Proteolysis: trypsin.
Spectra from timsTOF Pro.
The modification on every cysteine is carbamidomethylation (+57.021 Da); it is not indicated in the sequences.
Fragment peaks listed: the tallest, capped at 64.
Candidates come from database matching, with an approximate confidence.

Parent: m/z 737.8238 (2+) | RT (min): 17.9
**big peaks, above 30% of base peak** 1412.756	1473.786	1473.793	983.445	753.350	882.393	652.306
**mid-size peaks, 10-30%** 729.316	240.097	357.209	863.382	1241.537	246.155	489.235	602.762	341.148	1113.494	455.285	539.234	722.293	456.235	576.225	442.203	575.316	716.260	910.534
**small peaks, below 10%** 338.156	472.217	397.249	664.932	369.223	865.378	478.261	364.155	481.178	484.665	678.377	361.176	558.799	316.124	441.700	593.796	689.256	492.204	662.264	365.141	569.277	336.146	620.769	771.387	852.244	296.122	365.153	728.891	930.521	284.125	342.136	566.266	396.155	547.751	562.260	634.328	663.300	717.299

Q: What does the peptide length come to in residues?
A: It has 12 residues.

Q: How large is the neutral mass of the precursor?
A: The expression (m/z − 1.00728) × 2 evaluates to 1473.633 Da.

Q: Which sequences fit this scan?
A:
#1 AYEQTQ[Deamidated]TYQDAR 0.99

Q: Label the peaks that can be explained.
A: 246.16 (y2); 361.18 (y3); 364.16 (b3); 441.70 (y7^2); 472.22 (y4-NH3); 489.24 (y4); 492.20 (b4); 547.75 (y9-NH3^2); 576.23 (b5-NH3); 620.77 (y10^2); 652.31 (y5); 722.29 (b6); 729.32 (parent-NH3^2); 753.35 (y6); 865.38 (y7-NH3); 882.39 (y7); 983.45 (y8)

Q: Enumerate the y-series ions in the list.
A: y2, y3, y4, y5, y6, y7, y8 and y10.

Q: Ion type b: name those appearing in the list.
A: b3, b4 and b6.